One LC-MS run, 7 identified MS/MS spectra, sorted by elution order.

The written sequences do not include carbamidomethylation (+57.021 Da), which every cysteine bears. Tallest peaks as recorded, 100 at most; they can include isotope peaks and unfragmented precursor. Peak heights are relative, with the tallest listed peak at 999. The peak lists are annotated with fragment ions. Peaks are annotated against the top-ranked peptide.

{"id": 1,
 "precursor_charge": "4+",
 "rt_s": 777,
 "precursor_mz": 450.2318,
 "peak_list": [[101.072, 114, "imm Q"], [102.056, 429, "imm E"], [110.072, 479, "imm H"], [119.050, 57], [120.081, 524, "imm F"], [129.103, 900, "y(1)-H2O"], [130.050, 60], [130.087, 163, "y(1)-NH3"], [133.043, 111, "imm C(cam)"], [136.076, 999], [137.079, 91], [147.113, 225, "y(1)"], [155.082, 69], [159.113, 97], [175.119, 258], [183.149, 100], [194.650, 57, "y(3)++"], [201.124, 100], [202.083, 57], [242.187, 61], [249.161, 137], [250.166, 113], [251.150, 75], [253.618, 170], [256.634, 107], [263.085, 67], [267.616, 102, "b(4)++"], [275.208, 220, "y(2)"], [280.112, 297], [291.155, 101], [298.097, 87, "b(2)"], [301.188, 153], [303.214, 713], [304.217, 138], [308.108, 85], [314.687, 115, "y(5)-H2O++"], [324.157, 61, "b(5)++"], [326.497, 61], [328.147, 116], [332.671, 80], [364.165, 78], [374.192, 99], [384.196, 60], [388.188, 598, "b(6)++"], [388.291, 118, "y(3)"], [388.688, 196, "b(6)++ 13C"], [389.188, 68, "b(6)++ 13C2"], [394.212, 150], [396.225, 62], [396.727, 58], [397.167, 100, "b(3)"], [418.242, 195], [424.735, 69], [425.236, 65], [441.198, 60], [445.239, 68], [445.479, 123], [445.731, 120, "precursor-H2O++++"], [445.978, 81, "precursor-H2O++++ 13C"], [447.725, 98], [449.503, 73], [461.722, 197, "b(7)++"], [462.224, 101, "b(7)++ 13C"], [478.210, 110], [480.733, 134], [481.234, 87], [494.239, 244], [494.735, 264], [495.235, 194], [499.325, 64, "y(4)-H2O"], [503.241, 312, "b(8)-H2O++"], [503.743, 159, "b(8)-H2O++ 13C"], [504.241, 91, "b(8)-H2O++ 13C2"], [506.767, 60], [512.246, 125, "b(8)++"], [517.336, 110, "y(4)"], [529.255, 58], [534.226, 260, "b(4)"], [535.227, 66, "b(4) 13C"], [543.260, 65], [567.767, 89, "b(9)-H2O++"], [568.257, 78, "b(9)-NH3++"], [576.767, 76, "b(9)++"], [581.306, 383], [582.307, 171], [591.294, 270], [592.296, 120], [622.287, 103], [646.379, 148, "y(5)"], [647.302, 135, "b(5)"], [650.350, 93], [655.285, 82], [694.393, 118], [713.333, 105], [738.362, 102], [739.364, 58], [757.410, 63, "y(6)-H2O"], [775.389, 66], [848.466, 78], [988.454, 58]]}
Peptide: HCVHIQFTEEEIKK
Confidence: 99%
Runners-up: none
Backbone bonds with an ion: 12 of 13; From protein: 26S proteasome regulatory subunit RPN1, putative (PF3D7_0205900, O96153); Organism: Plasmodium falciparum

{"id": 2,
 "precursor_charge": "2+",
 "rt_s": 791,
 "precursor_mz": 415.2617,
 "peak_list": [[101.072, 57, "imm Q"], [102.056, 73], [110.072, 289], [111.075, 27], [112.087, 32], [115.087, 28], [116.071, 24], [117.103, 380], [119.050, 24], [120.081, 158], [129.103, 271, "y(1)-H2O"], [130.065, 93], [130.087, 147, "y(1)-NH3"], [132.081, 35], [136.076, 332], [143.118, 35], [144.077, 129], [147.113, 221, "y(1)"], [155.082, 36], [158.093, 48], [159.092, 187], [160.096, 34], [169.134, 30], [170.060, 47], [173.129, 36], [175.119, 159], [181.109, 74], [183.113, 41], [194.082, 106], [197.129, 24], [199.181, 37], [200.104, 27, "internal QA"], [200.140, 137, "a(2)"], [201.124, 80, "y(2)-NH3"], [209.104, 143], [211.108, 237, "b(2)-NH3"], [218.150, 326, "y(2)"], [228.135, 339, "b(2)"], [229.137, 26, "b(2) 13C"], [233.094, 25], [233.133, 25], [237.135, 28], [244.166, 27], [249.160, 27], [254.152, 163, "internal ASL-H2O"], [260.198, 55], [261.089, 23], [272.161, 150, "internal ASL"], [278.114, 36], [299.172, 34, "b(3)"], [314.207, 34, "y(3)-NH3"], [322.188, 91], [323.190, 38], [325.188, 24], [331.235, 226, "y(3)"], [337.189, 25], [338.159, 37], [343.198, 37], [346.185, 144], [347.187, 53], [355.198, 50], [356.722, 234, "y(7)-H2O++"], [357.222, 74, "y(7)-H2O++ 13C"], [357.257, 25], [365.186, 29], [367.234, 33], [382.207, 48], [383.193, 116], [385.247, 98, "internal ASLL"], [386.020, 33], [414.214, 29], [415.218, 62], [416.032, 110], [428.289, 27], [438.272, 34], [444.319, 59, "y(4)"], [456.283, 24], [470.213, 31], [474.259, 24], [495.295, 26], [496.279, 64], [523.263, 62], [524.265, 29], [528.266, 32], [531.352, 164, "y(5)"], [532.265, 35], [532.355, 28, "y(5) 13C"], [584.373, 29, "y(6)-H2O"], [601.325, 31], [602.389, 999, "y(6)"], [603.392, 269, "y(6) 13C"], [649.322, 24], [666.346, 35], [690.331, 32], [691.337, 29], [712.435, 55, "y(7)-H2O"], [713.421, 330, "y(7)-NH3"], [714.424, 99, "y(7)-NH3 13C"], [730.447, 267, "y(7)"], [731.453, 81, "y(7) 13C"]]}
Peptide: VQASLLAK
Confidence: 99%
Runners-up: none
Backbone bonds with an ion: 7 of 7; From protein: Large ribosomal subunit protein uL4 (PF3D7_0507100, Q8I431); Organism: Plasmodium falciparum

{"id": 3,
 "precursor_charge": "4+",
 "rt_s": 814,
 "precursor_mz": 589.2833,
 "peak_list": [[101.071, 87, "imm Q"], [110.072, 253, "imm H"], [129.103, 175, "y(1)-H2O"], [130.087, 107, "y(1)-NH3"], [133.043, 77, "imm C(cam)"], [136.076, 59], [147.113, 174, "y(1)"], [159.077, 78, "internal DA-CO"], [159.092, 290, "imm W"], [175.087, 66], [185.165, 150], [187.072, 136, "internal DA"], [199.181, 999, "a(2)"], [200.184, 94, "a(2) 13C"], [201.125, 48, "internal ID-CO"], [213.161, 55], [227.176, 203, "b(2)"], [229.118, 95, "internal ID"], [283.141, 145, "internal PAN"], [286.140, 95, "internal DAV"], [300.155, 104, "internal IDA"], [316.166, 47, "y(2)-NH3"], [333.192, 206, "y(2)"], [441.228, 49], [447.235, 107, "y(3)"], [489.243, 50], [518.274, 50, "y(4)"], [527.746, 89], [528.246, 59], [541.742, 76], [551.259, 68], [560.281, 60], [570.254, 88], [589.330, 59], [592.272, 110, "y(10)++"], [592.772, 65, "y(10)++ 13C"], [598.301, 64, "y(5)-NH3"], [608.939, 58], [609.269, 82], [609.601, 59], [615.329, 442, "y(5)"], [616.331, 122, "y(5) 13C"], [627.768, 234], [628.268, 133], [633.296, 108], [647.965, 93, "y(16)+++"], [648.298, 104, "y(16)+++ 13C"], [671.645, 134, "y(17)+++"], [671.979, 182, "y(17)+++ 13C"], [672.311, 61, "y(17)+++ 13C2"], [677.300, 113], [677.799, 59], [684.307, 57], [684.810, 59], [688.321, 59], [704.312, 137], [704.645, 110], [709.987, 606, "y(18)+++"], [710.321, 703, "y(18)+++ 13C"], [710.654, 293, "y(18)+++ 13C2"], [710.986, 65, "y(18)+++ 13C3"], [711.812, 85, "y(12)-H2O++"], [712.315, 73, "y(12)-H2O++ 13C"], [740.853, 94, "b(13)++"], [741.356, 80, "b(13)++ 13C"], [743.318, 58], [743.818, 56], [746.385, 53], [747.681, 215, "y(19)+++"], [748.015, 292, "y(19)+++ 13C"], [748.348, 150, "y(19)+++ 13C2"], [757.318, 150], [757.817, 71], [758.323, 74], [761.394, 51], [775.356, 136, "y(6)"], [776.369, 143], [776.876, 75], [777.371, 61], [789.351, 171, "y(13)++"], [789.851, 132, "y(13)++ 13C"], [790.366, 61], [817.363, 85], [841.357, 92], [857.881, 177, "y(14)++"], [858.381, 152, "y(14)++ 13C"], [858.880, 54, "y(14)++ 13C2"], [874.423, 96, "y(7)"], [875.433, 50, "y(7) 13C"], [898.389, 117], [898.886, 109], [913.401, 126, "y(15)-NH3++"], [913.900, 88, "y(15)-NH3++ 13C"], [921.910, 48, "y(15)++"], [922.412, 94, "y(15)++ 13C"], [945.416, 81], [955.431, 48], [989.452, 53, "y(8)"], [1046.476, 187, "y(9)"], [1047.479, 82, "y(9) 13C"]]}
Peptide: IIDAVQHHEQHGDVCPANWK
Confidence: 99%
Runners-up: none
Backbone bonds with an ion: 17 of 19; From protein: 2-Cys peroxiredoxin (tpx1, Q9N699); Organism: Plasmodium falciparum

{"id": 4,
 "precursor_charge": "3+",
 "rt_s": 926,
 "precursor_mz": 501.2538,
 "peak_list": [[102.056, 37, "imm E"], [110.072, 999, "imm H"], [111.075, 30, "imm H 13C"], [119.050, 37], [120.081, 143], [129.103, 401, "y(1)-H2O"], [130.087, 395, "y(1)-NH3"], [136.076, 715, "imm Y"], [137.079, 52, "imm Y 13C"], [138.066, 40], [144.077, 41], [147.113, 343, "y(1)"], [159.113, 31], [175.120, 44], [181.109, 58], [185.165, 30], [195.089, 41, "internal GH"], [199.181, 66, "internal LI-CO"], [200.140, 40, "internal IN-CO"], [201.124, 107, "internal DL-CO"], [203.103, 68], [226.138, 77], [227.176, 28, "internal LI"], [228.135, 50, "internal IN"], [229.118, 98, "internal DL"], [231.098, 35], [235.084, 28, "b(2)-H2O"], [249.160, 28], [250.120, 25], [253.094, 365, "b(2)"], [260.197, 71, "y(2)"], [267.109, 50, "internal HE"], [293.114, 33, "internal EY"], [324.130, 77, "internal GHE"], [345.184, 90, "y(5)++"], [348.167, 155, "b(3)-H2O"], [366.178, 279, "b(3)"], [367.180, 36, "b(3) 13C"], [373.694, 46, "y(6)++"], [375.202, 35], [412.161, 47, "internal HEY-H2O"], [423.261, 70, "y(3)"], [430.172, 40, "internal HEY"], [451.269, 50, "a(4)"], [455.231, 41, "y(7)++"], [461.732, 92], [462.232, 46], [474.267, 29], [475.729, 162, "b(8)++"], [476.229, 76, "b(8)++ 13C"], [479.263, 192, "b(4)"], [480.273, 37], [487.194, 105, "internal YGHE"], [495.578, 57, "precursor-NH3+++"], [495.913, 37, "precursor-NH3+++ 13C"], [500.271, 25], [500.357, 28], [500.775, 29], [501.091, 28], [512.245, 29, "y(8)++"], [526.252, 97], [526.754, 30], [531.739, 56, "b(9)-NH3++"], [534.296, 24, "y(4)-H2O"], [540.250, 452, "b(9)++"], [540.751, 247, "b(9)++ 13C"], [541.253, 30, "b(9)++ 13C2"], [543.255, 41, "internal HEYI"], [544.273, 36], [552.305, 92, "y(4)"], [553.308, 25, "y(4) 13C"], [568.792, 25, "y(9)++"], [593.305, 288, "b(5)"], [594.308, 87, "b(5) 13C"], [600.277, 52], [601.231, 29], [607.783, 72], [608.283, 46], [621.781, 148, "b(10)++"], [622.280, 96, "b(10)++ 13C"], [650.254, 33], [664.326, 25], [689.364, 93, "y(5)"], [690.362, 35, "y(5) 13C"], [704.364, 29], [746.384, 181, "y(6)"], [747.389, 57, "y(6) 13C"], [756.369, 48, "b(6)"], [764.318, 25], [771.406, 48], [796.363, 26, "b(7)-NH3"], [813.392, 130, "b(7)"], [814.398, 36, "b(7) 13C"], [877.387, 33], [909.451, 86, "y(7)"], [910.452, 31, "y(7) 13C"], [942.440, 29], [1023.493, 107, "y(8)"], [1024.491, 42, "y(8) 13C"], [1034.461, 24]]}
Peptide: HDLINYGHEYIK
Confidence: 99%
Runners-up: none
Backbone bonds with an ion: 10 of 11; From protein: 26S proteasome regulatory subunit RPN1, putative (PF3D7_0205900, O96153); Organism: Plasmodium falciparum

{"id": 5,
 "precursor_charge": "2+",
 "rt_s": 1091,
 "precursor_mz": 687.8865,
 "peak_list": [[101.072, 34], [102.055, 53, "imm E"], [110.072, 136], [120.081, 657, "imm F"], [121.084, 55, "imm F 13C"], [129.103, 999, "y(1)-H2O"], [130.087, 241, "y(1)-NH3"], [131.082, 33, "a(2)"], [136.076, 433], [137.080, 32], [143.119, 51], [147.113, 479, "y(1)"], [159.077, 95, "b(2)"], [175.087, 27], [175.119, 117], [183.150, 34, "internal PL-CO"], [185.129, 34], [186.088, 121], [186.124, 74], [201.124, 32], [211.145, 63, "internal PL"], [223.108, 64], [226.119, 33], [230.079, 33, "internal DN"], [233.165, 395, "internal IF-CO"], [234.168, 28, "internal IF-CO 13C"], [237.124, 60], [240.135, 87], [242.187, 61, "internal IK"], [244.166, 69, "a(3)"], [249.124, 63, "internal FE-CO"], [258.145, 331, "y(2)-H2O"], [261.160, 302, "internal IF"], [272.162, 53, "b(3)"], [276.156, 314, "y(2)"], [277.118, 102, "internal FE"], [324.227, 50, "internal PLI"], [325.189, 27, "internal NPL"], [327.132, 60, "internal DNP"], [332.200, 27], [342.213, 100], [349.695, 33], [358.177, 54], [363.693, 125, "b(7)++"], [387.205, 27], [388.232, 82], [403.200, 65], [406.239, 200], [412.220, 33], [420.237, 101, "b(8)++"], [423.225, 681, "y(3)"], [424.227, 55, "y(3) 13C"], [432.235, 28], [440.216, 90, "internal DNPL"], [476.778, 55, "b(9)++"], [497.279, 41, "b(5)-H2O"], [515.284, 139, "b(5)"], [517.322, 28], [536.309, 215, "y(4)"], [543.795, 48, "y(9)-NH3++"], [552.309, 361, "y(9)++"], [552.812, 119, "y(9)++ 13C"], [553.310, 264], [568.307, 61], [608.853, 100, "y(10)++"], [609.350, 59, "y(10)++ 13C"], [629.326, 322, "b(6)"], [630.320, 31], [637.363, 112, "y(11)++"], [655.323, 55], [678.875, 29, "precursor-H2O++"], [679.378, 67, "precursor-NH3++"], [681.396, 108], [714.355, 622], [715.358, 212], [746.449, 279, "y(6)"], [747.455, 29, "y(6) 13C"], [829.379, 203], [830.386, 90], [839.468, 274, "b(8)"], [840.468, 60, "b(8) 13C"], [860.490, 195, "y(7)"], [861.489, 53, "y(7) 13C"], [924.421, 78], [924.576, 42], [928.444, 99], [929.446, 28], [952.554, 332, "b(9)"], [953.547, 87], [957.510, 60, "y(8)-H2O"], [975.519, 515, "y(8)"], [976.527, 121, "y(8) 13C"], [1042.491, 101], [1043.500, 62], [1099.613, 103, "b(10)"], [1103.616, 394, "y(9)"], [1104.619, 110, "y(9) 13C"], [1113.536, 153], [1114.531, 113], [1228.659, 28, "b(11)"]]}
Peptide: TGIKDNPLIFEK
Confidence: 99%
Runners-up: none
Backbone bonds with an ion: 11 of 11; From protein: 60S ribosomal protein L7a (PF3D7_1424400, Q8ILL2); Organism: Plasmodium falciparum

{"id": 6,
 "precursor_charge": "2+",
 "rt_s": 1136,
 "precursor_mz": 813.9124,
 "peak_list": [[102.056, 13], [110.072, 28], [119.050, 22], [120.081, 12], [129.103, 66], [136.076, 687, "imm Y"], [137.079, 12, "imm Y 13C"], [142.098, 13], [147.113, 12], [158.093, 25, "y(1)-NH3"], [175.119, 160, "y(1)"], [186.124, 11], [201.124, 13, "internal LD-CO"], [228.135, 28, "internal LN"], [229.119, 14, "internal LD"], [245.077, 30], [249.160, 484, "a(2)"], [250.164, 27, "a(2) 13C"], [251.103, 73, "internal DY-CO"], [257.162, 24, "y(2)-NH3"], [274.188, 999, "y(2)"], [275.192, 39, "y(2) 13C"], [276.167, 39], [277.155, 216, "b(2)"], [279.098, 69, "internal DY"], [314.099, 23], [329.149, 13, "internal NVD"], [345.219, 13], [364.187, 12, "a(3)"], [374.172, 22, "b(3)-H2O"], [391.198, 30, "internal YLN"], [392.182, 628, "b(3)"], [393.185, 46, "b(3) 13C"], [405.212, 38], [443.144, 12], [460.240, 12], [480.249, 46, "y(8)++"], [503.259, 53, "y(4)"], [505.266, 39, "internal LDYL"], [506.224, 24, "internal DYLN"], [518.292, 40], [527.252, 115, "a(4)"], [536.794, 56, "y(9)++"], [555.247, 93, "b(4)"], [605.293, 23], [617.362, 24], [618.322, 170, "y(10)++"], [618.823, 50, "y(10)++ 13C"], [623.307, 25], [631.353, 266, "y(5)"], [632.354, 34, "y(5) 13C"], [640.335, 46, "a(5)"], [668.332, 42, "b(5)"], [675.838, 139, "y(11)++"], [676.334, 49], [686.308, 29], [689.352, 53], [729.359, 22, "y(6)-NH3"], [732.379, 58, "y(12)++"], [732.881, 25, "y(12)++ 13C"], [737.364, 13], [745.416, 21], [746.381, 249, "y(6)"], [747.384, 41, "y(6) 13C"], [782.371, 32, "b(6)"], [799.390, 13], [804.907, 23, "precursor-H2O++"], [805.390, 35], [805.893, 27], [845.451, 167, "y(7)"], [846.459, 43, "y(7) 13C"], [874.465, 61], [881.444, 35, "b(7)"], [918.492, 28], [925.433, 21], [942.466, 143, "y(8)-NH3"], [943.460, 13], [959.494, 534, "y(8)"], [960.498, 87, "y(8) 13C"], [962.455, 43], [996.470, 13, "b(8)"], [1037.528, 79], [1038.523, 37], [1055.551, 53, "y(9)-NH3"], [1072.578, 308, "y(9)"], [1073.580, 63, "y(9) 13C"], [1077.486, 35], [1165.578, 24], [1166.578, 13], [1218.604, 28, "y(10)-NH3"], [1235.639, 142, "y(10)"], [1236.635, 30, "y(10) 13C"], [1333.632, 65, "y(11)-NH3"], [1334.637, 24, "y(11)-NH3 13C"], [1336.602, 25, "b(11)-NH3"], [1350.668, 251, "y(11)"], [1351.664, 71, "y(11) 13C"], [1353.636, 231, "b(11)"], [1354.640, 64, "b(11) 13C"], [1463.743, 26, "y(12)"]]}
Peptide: YLDYLNVDKNDVR
Confidence: 99%
Runners-up: none
Backbone bonds with an ion: 11 of 12; From protein: Alkaline phosphatase, putative (PF3D7_0912400, Q8I328); Organism: Plasmodium falciparum

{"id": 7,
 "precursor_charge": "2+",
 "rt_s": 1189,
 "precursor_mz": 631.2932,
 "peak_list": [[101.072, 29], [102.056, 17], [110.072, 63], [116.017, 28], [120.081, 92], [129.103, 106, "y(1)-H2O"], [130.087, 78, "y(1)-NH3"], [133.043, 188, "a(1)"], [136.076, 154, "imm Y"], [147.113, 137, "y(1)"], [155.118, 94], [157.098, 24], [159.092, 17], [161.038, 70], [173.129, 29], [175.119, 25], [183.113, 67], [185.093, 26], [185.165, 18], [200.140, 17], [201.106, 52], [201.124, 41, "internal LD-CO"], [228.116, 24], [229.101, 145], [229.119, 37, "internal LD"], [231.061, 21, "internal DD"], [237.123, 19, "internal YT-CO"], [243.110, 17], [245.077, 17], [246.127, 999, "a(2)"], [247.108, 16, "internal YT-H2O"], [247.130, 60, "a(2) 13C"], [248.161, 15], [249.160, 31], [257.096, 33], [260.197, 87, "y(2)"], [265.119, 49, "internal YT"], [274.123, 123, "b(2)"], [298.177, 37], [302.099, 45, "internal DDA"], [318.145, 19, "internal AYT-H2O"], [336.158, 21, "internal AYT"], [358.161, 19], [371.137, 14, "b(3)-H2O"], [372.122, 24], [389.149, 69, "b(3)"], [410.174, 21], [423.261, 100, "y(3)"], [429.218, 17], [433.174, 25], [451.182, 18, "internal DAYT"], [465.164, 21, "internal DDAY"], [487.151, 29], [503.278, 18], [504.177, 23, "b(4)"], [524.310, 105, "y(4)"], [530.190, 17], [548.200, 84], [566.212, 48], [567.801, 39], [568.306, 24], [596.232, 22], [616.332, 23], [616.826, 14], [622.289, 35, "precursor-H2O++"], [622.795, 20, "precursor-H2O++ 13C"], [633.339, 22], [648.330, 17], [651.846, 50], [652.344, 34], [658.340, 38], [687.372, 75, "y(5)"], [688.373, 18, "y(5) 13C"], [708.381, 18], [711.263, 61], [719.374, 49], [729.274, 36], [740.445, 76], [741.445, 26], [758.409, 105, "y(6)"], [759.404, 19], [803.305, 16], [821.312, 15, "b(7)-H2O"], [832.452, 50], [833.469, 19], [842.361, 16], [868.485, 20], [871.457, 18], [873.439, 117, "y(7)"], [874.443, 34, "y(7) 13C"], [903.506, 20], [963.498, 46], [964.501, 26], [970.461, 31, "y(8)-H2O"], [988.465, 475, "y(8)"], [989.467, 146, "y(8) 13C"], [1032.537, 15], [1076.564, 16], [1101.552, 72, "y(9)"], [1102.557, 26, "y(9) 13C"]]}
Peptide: CLDDAYTYIK
Confidence: 99%
Runners-up: none
Backbone bonds with an ion: 9 of 9; From protein: Alkaline phosphatase, putative (PF3D7_0912400, Q8I328); Organism: Plasmodium falciparum

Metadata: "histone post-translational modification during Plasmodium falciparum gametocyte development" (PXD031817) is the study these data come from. The sample was prepared from Plasmodium falciparum 3D7. Saponin-released gametocytes lysed in Triton buffer; histones acid-extracted (0.25 M HCl), TCA-precipitated, separated by SDS-PAGE, three gel slices digested with trypsin, chymotrypsin or elastase; NanoAcquity nanoLC coupled to Q Exactive Plus Orbitrap MS/MS. The sample: strain: 3D7; material: gametocytes; extract: acid-extracted histones, in-gel digest. The protease here was trypsin. Acquisition was done on Q Exactive Plus.